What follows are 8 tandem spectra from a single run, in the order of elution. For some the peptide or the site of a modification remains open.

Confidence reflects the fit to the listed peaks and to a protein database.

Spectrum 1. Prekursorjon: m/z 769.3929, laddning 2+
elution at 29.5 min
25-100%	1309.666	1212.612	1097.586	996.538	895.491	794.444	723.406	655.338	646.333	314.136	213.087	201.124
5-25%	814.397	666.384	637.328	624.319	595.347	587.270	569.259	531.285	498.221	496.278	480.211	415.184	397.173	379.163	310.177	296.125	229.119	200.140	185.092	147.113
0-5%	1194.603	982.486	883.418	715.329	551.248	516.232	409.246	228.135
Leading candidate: unassigned

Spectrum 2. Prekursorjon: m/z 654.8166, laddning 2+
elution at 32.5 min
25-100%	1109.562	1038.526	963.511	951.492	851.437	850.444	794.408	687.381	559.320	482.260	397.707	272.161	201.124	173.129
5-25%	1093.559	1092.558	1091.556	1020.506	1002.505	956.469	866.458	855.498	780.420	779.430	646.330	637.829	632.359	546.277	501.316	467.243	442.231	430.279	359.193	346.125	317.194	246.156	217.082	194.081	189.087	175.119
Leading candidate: no confident match
Seems to contain ions of: SLASTYQELAAR, charge 2, m/z 655.34; its peaks: 175.119: y1; 201.124: b2; 246.156: y2; 272.161: b3; 317.194: y3; 359.193: b4; 430.279: y4; 559.320: y5; 687.381: y6; 850.444: y7; 951.492: y8; 1038.526: y9; 1109.562: y10

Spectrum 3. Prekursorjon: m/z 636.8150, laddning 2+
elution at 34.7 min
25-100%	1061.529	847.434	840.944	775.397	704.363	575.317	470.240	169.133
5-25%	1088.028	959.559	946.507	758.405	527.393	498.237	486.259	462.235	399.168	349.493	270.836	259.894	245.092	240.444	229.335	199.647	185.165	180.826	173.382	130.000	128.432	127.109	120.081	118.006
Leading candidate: no reliable match

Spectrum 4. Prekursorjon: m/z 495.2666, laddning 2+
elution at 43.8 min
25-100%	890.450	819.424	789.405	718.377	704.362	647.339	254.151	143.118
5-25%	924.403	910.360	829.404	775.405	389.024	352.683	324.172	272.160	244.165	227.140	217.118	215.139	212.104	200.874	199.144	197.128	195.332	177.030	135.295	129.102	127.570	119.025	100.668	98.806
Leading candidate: no peptide assigned

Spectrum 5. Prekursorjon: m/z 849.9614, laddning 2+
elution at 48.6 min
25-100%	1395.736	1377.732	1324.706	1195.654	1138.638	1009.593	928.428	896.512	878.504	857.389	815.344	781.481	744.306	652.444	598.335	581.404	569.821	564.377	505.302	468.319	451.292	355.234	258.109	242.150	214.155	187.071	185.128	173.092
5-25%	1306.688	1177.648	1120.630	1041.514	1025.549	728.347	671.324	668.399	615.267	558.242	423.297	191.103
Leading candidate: unidentified

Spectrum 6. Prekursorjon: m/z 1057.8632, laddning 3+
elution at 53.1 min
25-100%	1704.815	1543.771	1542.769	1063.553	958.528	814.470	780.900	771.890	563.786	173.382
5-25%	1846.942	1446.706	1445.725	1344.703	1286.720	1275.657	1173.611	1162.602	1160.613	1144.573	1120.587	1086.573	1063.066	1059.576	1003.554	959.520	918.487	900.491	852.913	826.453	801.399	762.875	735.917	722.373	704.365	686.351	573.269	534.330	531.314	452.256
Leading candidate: not identified

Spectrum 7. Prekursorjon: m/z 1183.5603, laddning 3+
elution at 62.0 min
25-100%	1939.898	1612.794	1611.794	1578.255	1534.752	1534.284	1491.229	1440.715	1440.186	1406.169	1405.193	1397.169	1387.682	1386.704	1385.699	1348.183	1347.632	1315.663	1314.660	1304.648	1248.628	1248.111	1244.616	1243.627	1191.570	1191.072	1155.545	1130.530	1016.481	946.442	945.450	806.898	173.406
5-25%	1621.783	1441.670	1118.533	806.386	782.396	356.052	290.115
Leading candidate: none found

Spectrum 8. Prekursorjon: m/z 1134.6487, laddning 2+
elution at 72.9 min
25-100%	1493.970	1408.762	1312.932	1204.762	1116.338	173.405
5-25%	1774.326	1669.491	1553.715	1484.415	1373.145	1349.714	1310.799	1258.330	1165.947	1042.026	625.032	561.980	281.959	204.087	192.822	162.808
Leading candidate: unidentified

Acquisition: The biological source of the sample is Ferrimicrobium acidiphilum DSM 19497. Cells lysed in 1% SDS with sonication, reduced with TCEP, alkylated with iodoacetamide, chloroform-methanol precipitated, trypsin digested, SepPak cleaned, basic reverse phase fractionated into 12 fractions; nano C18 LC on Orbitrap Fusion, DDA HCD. Experimental condition: strain: DSM 19497; material: cells. For digestion, trypsin was used. Fragmentation was carried out by HCD, with Orbitrap Fusion as the instrument.